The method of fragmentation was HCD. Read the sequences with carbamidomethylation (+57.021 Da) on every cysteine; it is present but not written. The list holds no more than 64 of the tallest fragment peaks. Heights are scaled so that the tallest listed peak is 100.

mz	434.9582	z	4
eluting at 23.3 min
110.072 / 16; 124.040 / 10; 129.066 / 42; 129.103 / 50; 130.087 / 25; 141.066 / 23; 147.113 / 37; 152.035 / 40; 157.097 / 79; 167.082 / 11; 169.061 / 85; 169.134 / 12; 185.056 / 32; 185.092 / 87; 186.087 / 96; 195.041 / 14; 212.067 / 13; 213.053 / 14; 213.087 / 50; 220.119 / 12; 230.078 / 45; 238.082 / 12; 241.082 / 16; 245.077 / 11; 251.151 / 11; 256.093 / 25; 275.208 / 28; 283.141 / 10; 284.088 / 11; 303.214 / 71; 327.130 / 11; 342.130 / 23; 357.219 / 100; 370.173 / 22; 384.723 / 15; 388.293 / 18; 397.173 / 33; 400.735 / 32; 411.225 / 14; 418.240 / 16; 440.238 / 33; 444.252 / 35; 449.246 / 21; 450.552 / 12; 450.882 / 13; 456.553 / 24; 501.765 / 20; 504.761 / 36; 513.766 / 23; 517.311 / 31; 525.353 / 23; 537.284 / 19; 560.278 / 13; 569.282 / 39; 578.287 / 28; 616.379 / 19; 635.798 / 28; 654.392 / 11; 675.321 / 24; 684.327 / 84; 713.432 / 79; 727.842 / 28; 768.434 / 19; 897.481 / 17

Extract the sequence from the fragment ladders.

From precursor m/z 434.9582 and charge 4+, the neutral mass comes to 1735.804 Da.

y series, read from the C-terminus, beginning at water plus a proton (19.018):
y1 147.113: +128.095 = K
y2 275.208: +128.095 = K
y3 388.293: +113.085 = L/I
y4 525.353: +137.060 = H
y5 654.392: +129.039 = E
y6 768.434: +114.042 = N
y7 897.481: +129.047 = E
Taking the last y ion from MH+ leaves 839.33 = a gap that this step does not resolve

b-ion ladder, read starting at the N-terminus, from a single proton (1.007):
b2 186.087: +185.080 = a gap that could be A + N, or G + Q
b3 283.141: +97.054 = P
b4 370.173: +87.032 = S

b 370.173 plus y 897.481 differs from the neutral mass plus two protons by 470.16 = a gap that this step does not resolve

The steps fix [gap 185.080]PS[gap 470.16]ENEHLKK, where a mass stands for residues that they leave open. Mass does not tell L from I, so L stands for either.

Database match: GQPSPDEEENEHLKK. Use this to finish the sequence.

185.080 Da is GQ, whose residues add up to 185.080.
470.16 Da is PDEE, whose residues add up to 470.165.
Its calculated mass is 1735.801 Da, and the precursor gives 1735.804.

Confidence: 0.99
Fragment matches: y1 = 147.113 | y2 = 275.208 | y3 = 388.293 | y4 = 525.353 | y5 = 654.392 | y6 = 768.434 | y6++ = 384.723 | y7 = 897.481 | y7++ = 449.246 | y8++ = 513.766 | y9++ = 578.287 | y10++ = 635.798 | y11++ = 684.327 | y11+++ = 456.553 | y12++ = 727.842 | b2 = 186.087 | b3 = 283.141 | b4 = 370.173 | y1-H2O = 129.103 | y1-NH3 = 130.087 | y7-H2O++ = 440.238 | y8-H2O++ = 504.761 | y9-H2O++ = 569.282 | y11-H2O++ = 675.321 | b2-NH3 = 169.061 | PS-CO internal = 157.097 | PS-H2O internal = 167.082 | PS internal = 185.092 | PD internal = 213.087 | DE internal = 245.077 | HL internal = 251.151 | PDE internal = 342.130 | PSPD internal = 397.173 | imm H = 110.072
Probable co-eluting peptide: DNADSSPVVDKR/3 at m/z 434.88, with b2 = 230.078 | y2 = 303.214 | y3 = 418.240 | y4 = 517.311 | y5 = 616.379 | y6 = 713.432